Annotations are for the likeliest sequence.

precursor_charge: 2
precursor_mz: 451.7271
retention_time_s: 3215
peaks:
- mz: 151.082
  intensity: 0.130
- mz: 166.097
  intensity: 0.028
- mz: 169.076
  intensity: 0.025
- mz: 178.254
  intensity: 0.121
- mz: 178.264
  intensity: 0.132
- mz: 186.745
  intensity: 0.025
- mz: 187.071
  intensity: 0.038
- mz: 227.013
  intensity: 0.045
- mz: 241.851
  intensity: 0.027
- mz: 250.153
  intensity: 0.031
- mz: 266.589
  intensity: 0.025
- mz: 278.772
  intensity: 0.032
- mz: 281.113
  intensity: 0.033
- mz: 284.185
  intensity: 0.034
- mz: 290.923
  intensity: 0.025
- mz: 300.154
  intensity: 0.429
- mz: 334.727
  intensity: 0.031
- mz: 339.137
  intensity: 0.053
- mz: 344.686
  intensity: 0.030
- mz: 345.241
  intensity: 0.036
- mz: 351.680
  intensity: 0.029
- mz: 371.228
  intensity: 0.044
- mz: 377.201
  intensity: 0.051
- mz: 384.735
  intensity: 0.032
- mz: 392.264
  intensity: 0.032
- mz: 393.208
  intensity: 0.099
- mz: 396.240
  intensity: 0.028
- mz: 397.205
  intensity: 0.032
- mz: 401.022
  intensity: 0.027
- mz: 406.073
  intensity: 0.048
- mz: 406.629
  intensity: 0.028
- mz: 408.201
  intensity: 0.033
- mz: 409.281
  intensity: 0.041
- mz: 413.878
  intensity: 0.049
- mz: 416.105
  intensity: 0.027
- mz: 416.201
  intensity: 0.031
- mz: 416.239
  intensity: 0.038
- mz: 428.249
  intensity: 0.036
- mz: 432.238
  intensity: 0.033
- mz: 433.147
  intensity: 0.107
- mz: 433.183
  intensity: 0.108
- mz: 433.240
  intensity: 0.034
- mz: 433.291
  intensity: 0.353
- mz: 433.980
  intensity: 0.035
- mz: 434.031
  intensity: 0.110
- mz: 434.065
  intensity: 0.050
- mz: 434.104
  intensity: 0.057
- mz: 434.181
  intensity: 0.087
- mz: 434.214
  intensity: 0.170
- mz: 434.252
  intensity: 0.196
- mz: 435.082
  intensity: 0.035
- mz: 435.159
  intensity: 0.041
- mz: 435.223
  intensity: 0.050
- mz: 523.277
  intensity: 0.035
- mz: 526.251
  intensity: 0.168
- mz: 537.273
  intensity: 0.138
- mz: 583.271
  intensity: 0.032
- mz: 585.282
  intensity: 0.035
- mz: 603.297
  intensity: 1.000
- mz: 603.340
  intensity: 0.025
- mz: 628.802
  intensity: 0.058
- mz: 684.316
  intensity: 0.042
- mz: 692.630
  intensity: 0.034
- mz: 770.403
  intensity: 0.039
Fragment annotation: y4 377.201, y6 603.297, b2 187.071, b3 300.154, b4 397.205, b5 526.251, b6 583.271, b7 684.316, y6-H2O 585.282
Match: GELPEGTSI
Certainty: 99%
Other candidates: none in contention
PTMs: none
Formula: C38H63N9O16
Error: +0.4 ppm
Intensity explained: 36%
Bonds covered: 6 of 8
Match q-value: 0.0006
Protein: Transcriptional regulator protein Pur-beta (PURB, Q96QR8)
Taxon: Homo sapiens
Measured neutral mass: 901.440 Da

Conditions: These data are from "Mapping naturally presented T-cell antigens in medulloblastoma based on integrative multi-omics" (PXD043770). Sampled organism(s): Homo sapiens. Sample details: material: brain tumor tissue; clinical group: medulloblastoma; extract: HLA class I immunoprecipitation (W6/32). The peptides were measured without protease digestion. Recorded with CID fragmentation (instrument: Orbitrap Fusion Lumos).